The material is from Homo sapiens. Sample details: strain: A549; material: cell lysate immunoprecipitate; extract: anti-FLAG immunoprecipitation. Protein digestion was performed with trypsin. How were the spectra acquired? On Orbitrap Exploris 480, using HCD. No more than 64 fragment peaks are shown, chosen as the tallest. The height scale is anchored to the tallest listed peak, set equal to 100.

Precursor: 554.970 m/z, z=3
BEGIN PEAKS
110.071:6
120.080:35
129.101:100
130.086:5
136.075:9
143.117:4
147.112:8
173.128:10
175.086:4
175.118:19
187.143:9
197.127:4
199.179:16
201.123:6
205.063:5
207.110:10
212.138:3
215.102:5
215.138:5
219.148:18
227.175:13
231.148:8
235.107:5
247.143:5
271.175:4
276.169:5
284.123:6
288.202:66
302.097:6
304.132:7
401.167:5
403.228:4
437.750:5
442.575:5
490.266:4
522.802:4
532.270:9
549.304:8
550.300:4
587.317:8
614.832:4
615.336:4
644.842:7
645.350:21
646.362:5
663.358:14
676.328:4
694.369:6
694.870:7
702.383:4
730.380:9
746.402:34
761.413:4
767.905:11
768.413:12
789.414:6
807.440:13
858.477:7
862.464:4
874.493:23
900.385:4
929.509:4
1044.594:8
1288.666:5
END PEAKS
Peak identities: 175.118 y(1) | 288.202 y(2) | 403.228 y(3) | 532.270 y(4) | 645.350 y(5) | 746.402 y(6) | 874.493 y(7) | 437.750 y(7)++ | 1044.594 y(9) | 522.802 y(9)++ | 587.317 y(10)++ | 1288.666 y(11) | 644.842 y(11)++ | 694.369 y(12)++ | 767.905 y(13)++ | 276.169 b(2) | 490.266 b(4) | 676.328 b(6) | 789.414 b(7) | 271.175 y(2)-NH3 | 761.413 a(7) | 187.143 int(TL-CO) | 197.127 int(TL-H2O) | 215.102 int(VD) | 215.138 int(TL) | 219.148 int(FV-CO) | 247.143 int(FV) | 302.097 int(DEG) | 401.167 int(VDEG) | 120.080 Imm-F | 694.870 y(12)++ M+1 | 768.413 y(13)++ M+1
Likeliest peptide: KFVDEGIKTLEDLR [0.99]
Modifications: none | Bond coverage: 13 of 13 | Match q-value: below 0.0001 | From protein: DNA polymerase beta (POLB, P06746) | Residues: 113-126 | Species: Homo sapiens | Order taken from the database: none